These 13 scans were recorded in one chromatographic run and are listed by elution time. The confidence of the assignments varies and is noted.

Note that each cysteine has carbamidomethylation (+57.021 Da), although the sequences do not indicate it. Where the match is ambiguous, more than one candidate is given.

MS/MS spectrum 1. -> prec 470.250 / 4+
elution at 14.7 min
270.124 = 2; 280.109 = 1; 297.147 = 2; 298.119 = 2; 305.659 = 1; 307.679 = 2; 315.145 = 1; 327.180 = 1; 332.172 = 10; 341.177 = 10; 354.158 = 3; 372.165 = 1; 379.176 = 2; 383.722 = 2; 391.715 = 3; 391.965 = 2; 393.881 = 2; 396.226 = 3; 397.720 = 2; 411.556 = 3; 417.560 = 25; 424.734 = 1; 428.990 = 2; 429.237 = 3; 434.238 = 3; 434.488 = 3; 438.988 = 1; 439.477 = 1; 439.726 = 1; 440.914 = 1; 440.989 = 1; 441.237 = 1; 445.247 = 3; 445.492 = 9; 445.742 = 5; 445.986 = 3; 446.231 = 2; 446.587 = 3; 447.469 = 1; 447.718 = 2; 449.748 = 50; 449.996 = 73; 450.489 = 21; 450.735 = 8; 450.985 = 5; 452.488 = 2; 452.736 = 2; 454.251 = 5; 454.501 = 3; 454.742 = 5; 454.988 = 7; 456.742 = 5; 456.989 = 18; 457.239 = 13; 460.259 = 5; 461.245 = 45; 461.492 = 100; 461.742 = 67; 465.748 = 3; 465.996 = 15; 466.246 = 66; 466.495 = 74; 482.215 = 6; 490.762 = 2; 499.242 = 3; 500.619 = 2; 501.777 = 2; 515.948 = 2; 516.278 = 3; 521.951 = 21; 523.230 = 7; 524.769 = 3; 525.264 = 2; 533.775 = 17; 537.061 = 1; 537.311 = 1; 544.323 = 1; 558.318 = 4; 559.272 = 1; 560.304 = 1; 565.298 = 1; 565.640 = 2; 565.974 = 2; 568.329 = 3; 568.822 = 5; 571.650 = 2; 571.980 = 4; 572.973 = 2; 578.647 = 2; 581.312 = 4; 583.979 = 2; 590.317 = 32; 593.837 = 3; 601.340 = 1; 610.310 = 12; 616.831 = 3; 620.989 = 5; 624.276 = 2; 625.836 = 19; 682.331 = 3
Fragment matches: 298.119 b2-17, 305.659 b5-18^2+, 315.145 b2, 341.177 b6-18^2+, 354.158 b3-18, 372.165 b3, 379.176 y3, 391.715 y15^4+, 391.965 y15^4+ isotope, 393.881 y11^3+, 397.720 b7-18^2+, 417.560 y12^3+, 454.251 p-64^4+, 454.501 p-64^4+ isotope, 460.259 y13^3+, 465.748 p-18^4+, 465.996 p-17^4+, 482.215 b4-18, 501.777 y10-64^2+, 521.951 y15^3+, 523.230 y5, 524.769 y10-18^2+, 525.264 y10-17^2+, 533.775 y10^2+, 558.318 y11-64^2+, 568.329 b10-18^2+, 568.822 b10-17^2+, 571.650 b16^3+, 571.980 b16^3+ isotope, 581.312 y11-18^2+, 583.979 y16^3+, 590.317 y11^2+, 593.837 y12-64^2+, 610.310 b5-18, 616.831 y12-18^2+, 624.276 y6, 625.836 y12^2+, 682.331 b6-17
Candidate: QWGQKAIGRKTTGSGRM[+15.9949]
Estimated confidence: secure
Other possibilities: -
Modified residues: oxidation on M17 | Intensity explained: 26% | Backbone bonds with an ion: 11 of 16 | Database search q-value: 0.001 | From protein: Ribosomal protein L37 (CHLRE_10g430400v5, A8IBG1) | Residues: 51-67 | Taxon: Chlamydomonas reinhardtii | Neutral mass: 1876.971 Da | Peptide ends: one end was not made by the enzyme

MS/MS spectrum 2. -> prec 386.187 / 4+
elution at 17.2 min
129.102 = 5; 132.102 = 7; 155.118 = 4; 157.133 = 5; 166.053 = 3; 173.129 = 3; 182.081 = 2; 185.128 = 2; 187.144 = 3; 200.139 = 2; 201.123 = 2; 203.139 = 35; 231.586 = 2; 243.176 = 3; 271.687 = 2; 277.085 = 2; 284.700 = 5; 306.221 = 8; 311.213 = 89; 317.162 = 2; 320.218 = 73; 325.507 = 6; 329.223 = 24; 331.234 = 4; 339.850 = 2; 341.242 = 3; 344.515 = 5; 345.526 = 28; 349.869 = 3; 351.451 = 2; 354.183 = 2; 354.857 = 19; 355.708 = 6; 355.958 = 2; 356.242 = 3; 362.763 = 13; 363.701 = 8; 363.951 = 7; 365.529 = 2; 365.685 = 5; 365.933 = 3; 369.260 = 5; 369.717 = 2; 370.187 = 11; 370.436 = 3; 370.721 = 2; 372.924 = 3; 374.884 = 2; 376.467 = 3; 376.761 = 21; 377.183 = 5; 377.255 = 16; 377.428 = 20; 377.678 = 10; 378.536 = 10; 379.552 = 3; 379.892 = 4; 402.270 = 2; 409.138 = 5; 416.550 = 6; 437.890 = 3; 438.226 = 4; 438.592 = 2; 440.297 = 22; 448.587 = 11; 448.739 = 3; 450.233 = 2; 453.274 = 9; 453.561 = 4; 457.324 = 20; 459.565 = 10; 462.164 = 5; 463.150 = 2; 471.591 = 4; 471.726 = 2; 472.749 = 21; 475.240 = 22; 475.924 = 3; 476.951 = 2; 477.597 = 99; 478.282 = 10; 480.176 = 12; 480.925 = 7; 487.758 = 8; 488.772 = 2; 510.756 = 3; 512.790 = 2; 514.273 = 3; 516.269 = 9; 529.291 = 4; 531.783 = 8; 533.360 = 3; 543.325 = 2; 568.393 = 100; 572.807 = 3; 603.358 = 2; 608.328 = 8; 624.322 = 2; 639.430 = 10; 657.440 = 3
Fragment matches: 129.102 b2^2+, 166.053 y1, 277.085 y2-18, 317.162 b7^3+, 354.857 b8^3+, 370.187 p-64^4+, 370.436 p-64^4+ isotope, 378.536 b9^3+, 409.138 y3, 416.550 b10^3+, 459.565 b11^3+, 462.164 y4-18, 463.150 y4-17, 475.240 b7^2+, 480.176 y4, 531.783 b8^2+, 624.322 b10^2+
Candidate: KKERYDEIANEM[+15.9949]
Estimated confidence: favoured
Other possibilities: -
Neutral mass: 1540.719 Da

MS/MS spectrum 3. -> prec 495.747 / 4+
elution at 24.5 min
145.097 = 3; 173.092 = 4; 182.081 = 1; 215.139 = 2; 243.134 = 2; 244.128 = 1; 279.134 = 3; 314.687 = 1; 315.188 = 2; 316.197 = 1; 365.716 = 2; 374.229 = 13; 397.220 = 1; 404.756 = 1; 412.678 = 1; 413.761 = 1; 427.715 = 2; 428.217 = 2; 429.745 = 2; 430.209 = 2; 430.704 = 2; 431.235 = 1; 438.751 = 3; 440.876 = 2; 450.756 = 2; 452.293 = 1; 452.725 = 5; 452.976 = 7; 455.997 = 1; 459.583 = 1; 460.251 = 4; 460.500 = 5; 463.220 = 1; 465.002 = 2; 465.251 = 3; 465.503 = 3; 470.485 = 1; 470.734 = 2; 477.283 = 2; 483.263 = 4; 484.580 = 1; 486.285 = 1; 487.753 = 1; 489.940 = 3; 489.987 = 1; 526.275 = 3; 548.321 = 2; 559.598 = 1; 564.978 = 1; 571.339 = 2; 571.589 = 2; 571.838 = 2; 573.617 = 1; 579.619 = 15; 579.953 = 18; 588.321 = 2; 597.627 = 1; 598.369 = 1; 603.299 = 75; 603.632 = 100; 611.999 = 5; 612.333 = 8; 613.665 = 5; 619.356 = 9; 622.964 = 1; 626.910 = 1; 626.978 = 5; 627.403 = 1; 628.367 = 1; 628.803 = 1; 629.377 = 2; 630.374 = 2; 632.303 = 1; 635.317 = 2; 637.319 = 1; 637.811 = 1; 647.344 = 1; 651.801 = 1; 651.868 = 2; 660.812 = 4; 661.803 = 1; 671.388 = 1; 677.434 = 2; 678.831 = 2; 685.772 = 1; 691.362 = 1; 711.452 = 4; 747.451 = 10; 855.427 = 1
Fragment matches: 145.097 a2, 173.092 b2, 244.128 b3, 316.197 y6^2+, 452.725 y16^4+, 452.976 y16^4+ isotope, 459.583 y12^3+, 470.485 y17^4+, 470.734 y17^4+ isotope, 483.263 y13^3+, 526.275 y14^3+, 579.619 y15^3+, 579.953 y15^3+ isotope, 603.299 y16^3+, 603.632 y16^3+ isotope, 626.978 y17^3+
Candidate: TAACEACQKSIEASRGKL
Estimated confidence: uncertain
Other possibilities: -
Neutral mass: 1978.959 Da

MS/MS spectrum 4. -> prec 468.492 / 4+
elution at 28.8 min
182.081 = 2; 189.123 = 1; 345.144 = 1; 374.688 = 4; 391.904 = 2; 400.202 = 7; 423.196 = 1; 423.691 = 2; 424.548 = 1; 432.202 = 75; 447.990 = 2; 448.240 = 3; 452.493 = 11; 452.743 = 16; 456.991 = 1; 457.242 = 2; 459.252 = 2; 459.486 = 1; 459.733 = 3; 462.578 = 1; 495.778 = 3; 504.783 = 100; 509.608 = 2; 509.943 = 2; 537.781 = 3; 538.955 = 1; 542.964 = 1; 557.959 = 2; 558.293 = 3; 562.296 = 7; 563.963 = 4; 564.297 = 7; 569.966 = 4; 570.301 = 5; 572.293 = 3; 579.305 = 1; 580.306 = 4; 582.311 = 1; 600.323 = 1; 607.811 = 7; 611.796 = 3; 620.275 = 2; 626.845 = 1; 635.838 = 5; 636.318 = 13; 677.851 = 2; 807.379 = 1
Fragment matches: 182.081 y1, 345.144 y2, 374.688 y5^2+, 400.202 y6-64^2+, 423.196 y6-18^2+, 423.691 y6-17^2+, 432.202 y6^2+, 452.493 p-64^4+, 452.743 p-64^4+ isotope, 495.778 b8-18^2+, 504.783 b8^2+, 509.608 b12^3+, 509.943 b12^3+ isotope, 562.296 b9^2+, 563.963 b13^3+, 564.297 b13^3+ isotope, 620.275 y4
Candidate: QERIRIPDDKM[+15.9949]KYY
Estimated confidence: probable
Other possibilities: -
Modified residues: oxidation on M11 | Intensity explained: 75% | Backbone bonds with an ion: 5 of 13 | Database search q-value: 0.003 | From protein: Geranylgeranyl diphosphate reductase, chloroplastic (CHLRE_01g050950v5, A8HNE8) | Residues: 256-269 | Taxon: Chlamydomonas reinhardtii | Neutral mass: 1869.939 Da

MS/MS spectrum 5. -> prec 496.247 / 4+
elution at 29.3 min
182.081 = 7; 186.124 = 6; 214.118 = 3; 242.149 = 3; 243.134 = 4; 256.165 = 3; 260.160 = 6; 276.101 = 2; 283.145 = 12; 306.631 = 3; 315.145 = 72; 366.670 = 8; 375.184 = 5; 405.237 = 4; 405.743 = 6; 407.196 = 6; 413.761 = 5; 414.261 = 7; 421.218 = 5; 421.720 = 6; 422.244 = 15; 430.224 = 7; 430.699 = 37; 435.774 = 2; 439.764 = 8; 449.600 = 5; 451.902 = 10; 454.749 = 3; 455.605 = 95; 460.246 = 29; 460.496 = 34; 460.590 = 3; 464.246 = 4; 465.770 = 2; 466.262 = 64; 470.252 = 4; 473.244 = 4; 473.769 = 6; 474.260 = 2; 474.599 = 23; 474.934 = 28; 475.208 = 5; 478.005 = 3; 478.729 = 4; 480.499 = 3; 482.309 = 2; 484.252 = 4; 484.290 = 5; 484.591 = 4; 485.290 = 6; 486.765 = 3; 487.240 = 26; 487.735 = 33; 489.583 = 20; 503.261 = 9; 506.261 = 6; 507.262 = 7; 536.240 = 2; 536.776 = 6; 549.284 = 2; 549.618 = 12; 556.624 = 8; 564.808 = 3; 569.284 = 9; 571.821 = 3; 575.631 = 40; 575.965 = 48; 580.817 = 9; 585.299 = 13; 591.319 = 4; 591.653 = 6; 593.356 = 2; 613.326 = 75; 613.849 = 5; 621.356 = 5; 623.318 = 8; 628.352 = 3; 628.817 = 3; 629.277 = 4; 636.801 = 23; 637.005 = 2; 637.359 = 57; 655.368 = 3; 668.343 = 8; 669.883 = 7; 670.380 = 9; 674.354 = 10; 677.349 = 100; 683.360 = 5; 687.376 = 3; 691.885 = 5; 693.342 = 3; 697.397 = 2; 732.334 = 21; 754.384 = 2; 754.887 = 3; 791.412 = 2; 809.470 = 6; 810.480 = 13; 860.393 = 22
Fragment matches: nothing assigned
Candidate: unidentified
Neutral mass: 1980.959 Da

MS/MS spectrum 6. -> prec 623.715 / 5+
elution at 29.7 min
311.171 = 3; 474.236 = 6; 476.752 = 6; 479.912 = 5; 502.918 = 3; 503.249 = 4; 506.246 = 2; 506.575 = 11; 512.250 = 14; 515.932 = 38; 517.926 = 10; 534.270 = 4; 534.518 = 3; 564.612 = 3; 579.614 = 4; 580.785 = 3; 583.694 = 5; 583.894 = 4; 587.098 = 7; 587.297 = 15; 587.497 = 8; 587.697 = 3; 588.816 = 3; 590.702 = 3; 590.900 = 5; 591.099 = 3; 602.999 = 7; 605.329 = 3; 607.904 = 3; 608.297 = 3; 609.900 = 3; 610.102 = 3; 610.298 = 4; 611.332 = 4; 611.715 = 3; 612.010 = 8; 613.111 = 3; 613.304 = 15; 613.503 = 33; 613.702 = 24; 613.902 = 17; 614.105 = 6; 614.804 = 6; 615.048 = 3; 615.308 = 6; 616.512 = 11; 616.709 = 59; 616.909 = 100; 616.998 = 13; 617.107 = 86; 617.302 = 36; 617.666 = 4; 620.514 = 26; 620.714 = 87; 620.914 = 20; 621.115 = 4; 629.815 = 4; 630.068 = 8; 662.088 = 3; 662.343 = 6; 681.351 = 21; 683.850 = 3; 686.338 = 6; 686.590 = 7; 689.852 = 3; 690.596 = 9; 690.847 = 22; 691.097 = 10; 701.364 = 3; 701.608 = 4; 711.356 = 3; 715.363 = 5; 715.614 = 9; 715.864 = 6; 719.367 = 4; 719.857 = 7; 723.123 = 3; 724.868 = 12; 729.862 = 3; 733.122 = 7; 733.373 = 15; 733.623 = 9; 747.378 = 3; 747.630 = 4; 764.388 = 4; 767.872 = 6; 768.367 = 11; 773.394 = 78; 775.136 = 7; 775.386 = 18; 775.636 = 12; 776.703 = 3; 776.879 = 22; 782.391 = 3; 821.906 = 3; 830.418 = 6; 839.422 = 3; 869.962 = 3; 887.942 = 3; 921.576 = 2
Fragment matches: 476.752 b10-18^2+, 515.932 y14^3+, 588.816 y10^2+, 681.351 y12^2+, 715.864 y13-18^2+, 719.367 b14-18^2+, 719.857 b14-17^2+, 724.868 y13^2+, 764.388 y14-18^2+, 773.394 y14^2+, 776.879 b15-17^2+, 821.906 y15-17^2+, 830.418 y15^2+
Candidate: QGAVGRTTQAKNENNPSGQGRWPVKSAEF
Estimated confidence: uncertain
Other possibilities: -
Neutral mass: 3113.539 Da

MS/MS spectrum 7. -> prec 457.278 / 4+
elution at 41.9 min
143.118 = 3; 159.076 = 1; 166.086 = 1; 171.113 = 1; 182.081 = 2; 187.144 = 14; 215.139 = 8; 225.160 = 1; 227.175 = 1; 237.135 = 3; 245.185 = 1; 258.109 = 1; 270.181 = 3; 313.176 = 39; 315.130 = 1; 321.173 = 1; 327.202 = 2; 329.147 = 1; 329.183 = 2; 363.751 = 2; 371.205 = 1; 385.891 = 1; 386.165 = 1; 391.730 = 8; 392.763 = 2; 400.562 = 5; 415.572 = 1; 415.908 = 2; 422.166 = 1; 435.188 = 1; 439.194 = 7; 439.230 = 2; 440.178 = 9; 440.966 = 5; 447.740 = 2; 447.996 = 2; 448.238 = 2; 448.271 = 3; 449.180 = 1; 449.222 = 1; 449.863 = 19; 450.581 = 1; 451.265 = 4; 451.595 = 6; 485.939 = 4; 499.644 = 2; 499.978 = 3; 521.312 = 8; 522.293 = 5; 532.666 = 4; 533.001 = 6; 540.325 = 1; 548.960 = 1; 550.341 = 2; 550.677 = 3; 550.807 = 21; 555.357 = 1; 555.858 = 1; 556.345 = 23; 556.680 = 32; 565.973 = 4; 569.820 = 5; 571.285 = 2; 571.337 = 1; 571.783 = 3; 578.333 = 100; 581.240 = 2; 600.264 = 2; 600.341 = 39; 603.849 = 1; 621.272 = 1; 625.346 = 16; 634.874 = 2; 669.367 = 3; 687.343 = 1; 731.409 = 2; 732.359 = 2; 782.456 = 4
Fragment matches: 159.076 b2, 187.144 y3^2+, 227.175 y2-18, 245.185 y2, 329.183 b4, 499.644 y14^3+, 499.978 y14^3+ isotope, 532.666 y15^3+, 533.001 y15^3+ isotope, 555.357 y10^2+, 555.858 y10^2+ isotope, 556.345 y16^3+, 556.680 y16^3+ isotope
Candidate: SAAVSKTAAAPIERVKLL with an M+1 precursor
Estimated confidence: outside chance
Other possibilities: -
Neutral mass: 1825.083 Da (M+1 peak)

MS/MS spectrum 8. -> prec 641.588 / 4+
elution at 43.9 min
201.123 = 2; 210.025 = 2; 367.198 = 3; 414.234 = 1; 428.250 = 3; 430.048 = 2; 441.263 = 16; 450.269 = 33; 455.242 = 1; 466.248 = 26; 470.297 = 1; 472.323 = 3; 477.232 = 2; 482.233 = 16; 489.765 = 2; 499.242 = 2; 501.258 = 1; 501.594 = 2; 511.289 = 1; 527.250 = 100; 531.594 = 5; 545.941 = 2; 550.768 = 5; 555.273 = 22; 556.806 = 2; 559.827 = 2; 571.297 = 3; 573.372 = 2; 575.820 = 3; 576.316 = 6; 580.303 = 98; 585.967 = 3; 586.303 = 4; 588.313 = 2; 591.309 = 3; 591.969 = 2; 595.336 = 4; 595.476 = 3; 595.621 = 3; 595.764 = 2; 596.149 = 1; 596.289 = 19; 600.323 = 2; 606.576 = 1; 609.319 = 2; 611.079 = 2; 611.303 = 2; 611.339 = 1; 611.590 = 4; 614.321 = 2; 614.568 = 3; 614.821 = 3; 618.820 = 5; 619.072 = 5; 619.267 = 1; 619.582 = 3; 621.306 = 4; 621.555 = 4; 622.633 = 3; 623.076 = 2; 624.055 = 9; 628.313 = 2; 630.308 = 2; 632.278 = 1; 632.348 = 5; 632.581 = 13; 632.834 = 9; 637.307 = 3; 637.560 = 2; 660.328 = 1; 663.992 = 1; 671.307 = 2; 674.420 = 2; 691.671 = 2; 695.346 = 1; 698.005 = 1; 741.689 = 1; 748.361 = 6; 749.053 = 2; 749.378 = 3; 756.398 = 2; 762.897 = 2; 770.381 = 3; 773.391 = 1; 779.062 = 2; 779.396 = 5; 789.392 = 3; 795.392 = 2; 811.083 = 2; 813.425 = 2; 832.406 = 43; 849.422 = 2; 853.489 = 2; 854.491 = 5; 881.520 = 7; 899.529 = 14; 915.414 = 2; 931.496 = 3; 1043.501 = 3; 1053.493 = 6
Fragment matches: 441.263 y8-18^2+, 450.269 y8^2+, 472.323 y4, 499.242 b12^3+, 531.594 b13^3+, 555.273 b14^3+, 573.372 y5, 630.308 b16^3+, 663.992 b17^3+, 674.420 y6, 748.361 b12^2+, 773.391 b20^3+, 811.083 b21^3+, 832.406 b14^2+, 881.520 y8-18, 899.529 y8
Candidate: LVKLCEQHNVNCPAPQTTARLL with an M+1 precursor
Estimated confidence: probable
Other possibilities: -
Modified residues: only the fixed ones | Intensity explained: 25% | Backbone bonds with an ion: 8 of 21 | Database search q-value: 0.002 | From protein: Lysine--tRNA ligase (CHLRE_03g160500v5, A8J7C8) | Residues: 429-450 | Taxon: Chlamydomonas reinhardtii | Neutral mass: 2562.323 Da (M+1 peak)

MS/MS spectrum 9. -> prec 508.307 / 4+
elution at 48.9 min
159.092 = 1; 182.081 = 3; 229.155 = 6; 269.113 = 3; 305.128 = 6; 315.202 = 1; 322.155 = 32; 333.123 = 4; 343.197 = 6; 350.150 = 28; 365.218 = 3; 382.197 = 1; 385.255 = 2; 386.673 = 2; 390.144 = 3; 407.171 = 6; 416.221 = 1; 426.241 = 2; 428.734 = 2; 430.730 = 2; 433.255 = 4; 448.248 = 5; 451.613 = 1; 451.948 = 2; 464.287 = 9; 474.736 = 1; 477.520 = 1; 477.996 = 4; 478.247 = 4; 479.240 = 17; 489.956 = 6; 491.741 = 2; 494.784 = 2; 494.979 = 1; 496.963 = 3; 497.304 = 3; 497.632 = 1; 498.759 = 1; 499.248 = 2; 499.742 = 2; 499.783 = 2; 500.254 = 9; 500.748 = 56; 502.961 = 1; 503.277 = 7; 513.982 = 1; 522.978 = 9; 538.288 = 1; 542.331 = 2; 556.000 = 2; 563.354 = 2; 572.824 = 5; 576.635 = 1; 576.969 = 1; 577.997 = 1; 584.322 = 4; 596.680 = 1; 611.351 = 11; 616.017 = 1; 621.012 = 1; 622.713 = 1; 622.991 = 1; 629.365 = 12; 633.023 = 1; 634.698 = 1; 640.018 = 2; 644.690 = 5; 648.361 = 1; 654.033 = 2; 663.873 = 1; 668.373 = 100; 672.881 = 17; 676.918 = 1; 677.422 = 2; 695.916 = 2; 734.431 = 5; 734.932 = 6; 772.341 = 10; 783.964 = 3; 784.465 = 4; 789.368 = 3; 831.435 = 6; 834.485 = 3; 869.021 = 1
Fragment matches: 365.218 y3, 451.613 b13^3+, 464.287 y4, 489.956 b14^3+, 496.963 y14^3+, 522.978 b15^3+, 542.331 b5, 556.000 b16^3+, 563.354 y5, 676.918 b13^2+, 677.422 b13^2+ isotope, 734.431 b14^2+, 734.932 b14^2+ isotope, 783.964 b15^2+, 784.465 b15^2+ isotope, 869.021 b17^2+
Candidate: AVKKDLKKALADADVVAKF
Estimated confidence: favoured
Other possibilities: -
Neutral mass: 2029.199 Da

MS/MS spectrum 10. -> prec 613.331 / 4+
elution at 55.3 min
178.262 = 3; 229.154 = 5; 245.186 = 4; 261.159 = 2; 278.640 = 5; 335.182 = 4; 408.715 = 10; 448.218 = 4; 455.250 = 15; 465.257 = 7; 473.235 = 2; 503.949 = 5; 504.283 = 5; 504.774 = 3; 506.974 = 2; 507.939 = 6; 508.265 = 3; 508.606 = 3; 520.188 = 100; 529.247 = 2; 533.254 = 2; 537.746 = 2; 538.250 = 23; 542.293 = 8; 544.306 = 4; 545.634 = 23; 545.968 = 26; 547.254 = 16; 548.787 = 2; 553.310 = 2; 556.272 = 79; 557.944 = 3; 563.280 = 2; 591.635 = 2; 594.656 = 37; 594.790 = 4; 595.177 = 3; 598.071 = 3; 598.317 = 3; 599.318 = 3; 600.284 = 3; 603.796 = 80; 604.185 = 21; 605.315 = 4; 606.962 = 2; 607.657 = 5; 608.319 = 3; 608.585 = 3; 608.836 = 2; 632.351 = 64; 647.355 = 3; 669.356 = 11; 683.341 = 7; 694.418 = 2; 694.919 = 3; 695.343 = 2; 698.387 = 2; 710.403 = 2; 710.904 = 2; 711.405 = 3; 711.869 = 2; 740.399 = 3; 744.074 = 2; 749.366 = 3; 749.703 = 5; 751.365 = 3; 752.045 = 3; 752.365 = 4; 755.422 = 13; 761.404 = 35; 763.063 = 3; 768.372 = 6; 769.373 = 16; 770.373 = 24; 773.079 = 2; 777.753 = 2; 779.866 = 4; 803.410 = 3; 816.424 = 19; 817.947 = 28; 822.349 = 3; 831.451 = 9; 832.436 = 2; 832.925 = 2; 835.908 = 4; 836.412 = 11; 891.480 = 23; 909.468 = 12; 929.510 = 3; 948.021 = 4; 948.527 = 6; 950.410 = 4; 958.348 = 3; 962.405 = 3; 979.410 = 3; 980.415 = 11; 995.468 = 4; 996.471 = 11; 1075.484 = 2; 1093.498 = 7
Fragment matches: 278.640 y5^2+, 335.182 y6^2+, 408.715 y7^2+, 465.257 y8^2+, 504.283 b10-17^2+, 507.939 b15^3+, 542.293 y20^4+, 545.634 b16^3+, 545.968 b16^3+ isotope, 556.272 y5, 594.656 b17^3+, 632.351 b18^3+, 647.355 b13^2+, 669.356 y6, 698.387 b20^3+, 711.869 b14^2+, 744.074 b21^3+, 761.404 b15^2+, 777.753 b22^3+, 816.424 y7, 817.947 b16^2+, 891.480 b17^2+, 929.510 y8, 948.021 b18^2+, 948.527 b18^2+ isotope
Candidate: AGRVEQGVVKPGDEVIFLPTHTT
Estimated confidence: probable
Other possibilities: -
Modified residues: none | Intensity explained: 43% | Backbone bonds with an ion: 10 of 22 | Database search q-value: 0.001 | Neutral mass: 2449.295 Da | Peptide ends: one end was not made by the enzyme

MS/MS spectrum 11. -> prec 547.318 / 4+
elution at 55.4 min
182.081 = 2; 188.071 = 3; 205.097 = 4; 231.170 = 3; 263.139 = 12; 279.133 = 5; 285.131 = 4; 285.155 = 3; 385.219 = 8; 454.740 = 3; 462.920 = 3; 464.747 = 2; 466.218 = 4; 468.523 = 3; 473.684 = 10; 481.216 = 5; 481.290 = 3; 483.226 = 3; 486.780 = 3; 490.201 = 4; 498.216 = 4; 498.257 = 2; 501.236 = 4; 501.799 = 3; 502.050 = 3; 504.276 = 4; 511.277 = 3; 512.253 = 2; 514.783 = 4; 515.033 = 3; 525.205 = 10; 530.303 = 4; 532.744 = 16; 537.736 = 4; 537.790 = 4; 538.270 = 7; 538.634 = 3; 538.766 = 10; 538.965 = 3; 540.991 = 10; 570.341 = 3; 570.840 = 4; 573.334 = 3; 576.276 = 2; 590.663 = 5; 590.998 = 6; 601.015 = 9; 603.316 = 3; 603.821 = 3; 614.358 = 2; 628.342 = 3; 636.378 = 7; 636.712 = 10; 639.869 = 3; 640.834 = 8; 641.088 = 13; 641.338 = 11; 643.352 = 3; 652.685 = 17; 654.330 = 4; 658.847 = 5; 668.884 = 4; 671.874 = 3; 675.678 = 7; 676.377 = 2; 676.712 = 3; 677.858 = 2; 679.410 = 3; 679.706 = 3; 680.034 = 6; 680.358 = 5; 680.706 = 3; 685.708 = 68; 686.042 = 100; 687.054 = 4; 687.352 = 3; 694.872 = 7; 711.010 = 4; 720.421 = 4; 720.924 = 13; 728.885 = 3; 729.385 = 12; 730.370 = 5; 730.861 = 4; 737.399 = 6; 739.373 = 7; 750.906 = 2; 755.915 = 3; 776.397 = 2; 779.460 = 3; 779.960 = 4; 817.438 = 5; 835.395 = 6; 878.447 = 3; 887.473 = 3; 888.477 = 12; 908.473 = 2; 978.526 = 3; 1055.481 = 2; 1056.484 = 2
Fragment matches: nothing assigned
Candidate: no confident match
Neutral mass: 2185.243 Da

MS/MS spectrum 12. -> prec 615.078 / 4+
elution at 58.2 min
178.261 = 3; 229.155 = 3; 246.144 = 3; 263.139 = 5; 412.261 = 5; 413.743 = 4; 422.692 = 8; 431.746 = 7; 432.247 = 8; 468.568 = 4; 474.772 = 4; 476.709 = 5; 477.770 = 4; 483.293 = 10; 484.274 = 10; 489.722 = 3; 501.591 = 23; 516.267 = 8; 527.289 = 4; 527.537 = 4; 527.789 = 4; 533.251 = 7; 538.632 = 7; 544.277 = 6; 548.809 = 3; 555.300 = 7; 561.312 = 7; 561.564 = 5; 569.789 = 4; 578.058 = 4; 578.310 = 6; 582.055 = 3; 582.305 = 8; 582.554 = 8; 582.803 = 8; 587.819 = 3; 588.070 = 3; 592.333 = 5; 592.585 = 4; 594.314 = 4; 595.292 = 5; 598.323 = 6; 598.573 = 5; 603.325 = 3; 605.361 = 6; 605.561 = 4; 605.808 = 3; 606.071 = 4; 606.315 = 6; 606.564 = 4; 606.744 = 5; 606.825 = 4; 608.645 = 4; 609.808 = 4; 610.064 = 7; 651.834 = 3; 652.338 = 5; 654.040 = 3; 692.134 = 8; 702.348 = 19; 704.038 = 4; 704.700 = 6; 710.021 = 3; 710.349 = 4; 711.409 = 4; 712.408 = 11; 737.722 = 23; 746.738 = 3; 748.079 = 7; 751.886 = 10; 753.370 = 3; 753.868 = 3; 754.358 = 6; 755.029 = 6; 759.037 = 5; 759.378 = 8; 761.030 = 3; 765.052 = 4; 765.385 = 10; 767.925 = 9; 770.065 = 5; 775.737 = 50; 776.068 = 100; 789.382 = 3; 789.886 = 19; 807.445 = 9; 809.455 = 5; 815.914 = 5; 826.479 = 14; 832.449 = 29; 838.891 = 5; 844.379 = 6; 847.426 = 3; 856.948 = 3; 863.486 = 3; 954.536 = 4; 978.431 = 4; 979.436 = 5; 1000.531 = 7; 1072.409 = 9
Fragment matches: 246.144 y2, 413.743 y7^2+, 468.568 b14^3+, 477.770 y8^2+, 484.274 int LEQL, 501.591 b15^3+, 544.277 b16^3+, 603.325 b5-18, 702.348 b14^2+, 704.700 b20^3+, 711.409 y6-18, 712.408 y6-18 isotope, 737.722 b21^3+, 751.886 b15^2+, 775.737 b22^3+, 776.068 b22^3+ isotope, 789.382 b7-18, 809.455 y7-17, 815.914 b16^2+, 826.479 y7, 954.536 y8
Candidate: HLEQLEGKAGGPDAVQPRLDVNL with an M+1 precursor
Estimated confidence: probable
Other possibilities: -
Modified residues: none | Intensity explained: 41% | Backbone bonds with an ion: 6 of 22 | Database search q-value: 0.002 | From protein: Coatomer subunit gamma (CHLRE_06g310750v5, A0A2K3DRN1) | Residues: 546-568 | Taxon: Chlamydomonas reinhardtii | Neutral mass: 2456.283 Da (M+1 peak)

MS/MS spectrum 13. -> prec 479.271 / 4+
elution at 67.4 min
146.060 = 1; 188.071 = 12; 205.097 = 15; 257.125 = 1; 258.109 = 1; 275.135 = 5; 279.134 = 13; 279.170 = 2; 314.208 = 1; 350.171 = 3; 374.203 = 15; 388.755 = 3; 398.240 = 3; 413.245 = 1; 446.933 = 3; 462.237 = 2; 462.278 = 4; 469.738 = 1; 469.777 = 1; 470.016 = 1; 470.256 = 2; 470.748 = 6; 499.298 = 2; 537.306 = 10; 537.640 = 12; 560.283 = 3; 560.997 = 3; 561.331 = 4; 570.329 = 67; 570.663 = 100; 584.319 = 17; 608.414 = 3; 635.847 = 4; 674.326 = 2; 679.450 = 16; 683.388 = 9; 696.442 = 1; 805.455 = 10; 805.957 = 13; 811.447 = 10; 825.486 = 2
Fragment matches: 205.097 y1, 446.933 b12^3+, 537.306 b15^3+, 537.640 b15^3+ isotope, 570.329 b16^3+, 570.663 b16^3+ isotope, 805.455 b15^2+, 805.957 b15^2+ isotope
Candidate: TTDKTRRGVPILGVDVW with an M+1 precursor
Estimated confidence: uncertain
Other possibilities: -
Neutral mass: 1913.055 Da (M+1 peak)

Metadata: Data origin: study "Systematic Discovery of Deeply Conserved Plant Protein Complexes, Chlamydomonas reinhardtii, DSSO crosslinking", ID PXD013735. Origin (species): Chlamydomonas reinhardtii. Sample conditions: run type: fraction series; strain: UTEX 90; material: whole-cell native extract; treatment: DSSO crosslinking (0.5 mM, 1 hour); extract: size exclusion chromatography fraction of native extract; fraction: SEC fraction 14. Digestion protease: chymotrypsin. The mass spectrometer used was Orbitrap Fusion Lumos, with CID as the fragmentation method.